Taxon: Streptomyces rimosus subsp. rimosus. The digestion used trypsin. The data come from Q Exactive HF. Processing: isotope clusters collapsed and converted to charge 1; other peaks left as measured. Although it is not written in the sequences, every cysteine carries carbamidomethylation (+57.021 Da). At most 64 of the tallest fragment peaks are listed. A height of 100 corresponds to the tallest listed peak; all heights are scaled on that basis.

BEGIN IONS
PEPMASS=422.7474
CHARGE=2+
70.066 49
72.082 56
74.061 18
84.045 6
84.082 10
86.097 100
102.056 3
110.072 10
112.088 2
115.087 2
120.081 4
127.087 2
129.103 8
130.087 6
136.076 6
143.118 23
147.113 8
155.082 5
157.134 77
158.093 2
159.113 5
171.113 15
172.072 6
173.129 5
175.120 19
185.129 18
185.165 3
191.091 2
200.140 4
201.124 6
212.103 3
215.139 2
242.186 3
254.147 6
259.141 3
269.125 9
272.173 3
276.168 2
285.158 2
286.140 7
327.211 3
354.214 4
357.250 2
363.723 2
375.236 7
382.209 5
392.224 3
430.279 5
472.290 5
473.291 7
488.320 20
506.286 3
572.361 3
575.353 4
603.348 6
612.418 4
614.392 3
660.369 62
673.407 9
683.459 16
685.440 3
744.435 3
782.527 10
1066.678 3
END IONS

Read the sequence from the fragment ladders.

The precursor m/z of 422.7474 at charge 2+ translates to a neutral mass of 843.480 Da.

y series, reading in from the C-terminus, initial value water plus a proton (19.018):
y1 175.120: +156.102 = R
y2 276.168: +101.048 = T
y3 375.236: +99.068 = V
y4 488.320: +113.084 = L/I
y5 603.348: +115.028 = D
y6 660.369: +57.021 = G
Taking the last y ion from MH+ leaves 184.12 = perhaps A + L/I (order unknown)

Result: <gap 184.12>GDLVTR, incomplete where a mass is shown. L stands for leucine or isoleucine, which have the same mass.

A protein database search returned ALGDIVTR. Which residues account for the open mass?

Gap 184.12 -> AL (184.121)
Whole peptide: calculated 843.481 Da, measured 843.480.

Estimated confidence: 0.99
Ion assignments: {"imm V": 72.08, "imm T": 74.06, "imm L/I": 86.10, "imm R-NH3": 112.09, "internal LG-CO": 143.12, "a2+": 157.13, "y1-NH3+": 158.09, "internal LG": 171.11, "internal VT-CO": 173.13, "y1+": 175.12, "b2+": 185.13, "internal VT": 201.12, "y2-NH3+": 259.14, "y2+": 276.17, "internal LGD": 286.14, "y3+": 375.24, "y4+": 488.32, "y5+": 603.35, "y6+": 660.37}